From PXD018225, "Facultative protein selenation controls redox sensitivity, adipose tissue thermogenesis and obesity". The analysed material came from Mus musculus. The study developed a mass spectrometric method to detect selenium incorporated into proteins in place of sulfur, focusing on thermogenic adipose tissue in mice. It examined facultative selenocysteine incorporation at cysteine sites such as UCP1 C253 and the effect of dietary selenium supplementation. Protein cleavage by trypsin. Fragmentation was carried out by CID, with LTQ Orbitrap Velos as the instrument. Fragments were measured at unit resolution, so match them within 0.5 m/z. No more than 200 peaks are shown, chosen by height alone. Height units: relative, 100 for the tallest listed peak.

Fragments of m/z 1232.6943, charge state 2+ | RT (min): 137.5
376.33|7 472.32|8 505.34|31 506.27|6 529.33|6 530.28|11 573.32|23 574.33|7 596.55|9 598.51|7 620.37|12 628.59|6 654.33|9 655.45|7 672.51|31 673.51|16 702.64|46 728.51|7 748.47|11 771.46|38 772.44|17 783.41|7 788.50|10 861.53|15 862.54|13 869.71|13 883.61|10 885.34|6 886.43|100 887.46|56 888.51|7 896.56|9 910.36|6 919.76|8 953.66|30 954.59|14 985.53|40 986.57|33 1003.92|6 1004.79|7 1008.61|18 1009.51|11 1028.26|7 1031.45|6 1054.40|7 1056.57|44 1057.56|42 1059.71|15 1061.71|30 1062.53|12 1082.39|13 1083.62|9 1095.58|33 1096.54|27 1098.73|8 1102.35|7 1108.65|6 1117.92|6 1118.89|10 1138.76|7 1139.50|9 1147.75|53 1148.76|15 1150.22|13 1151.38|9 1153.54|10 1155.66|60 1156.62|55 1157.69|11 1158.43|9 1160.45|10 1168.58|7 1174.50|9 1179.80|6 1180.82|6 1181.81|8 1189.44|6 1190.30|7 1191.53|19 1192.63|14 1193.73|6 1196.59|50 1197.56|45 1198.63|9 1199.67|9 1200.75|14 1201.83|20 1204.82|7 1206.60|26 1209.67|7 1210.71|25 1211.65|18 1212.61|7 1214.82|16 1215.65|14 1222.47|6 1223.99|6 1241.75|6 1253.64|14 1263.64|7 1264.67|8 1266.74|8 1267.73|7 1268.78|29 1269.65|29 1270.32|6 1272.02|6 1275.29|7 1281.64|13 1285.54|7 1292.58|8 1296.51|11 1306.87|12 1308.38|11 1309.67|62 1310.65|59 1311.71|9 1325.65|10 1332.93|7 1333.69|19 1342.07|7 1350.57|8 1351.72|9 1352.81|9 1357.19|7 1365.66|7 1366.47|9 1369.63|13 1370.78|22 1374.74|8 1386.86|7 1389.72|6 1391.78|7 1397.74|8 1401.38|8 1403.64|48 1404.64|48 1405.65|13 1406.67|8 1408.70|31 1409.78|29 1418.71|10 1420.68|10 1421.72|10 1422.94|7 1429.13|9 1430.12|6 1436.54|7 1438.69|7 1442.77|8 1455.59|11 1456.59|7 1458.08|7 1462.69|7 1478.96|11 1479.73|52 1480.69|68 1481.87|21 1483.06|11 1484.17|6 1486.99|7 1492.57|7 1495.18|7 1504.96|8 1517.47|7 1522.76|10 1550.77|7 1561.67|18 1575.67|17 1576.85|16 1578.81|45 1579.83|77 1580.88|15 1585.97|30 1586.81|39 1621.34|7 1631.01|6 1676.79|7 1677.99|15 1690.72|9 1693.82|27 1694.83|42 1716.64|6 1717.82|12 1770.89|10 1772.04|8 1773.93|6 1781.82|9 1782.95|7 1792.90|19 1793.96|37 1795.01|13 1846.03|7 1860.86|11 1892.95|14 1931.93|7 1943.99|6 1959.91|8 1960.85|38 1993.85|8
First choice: [+229.1629]-NQTVVDVAVLTSFLQDEK[+229.1629] (99%)
Molecular formula: C104[13C]8H184N24[15N]2O35 | Monoisotopic mass: 2463.3626 Da | Precursor error: +4.6 ppm | Protein match: Phospholipid-transporting ATPase ABCA1 (Abca1, P41233) | Protein's organism: Mus musculus | Neutral mass: 2463.374 Da | Order not fixed by the main ion series: N1-Q2
Fragment ions: y1 = 376.33, b2 = 472.32, y2 = 505.34, y2 13C = 506.27, b3 = 573.32, b3 13C = 574.33, y3 = 620.37, b4-H2O = 654.33, b4 = 672.51, b4 13C = 673.51, y4 = 748.47, b5 = 771.46, b5 13C = 772.44, y5 = 861.53, b6 = 886.43, b6 13C = 887.46, b7 = 985.53, y6 = 1008.61, y6 13C = 1009.51, b8 = 1056.57, y7 = 1095.58, y7 13C = 1096.54, b9 = 1155.66, y8 = 1196.59, y8 13C = 1197.56, b10 = 1268.78, y9-NH3 = 1292.58, y9 = 1309.67, y9 13C = 1310.65, b11-H2O = 1351.72, b11-NH3 = 1352.81, y10-NH3 = 1391.78, y10 = 1408.70, y10 13C = 1409.78, b12-H2O = 1438.69, y11-NH3 = 1462.69, y11 = 1479.73, y12 = 1578.81, b13-NH3 = 1586.81, y13-NH3 = 1676.79, y13 = 1693.82, y14 = 1792.90, b16 = 1959.91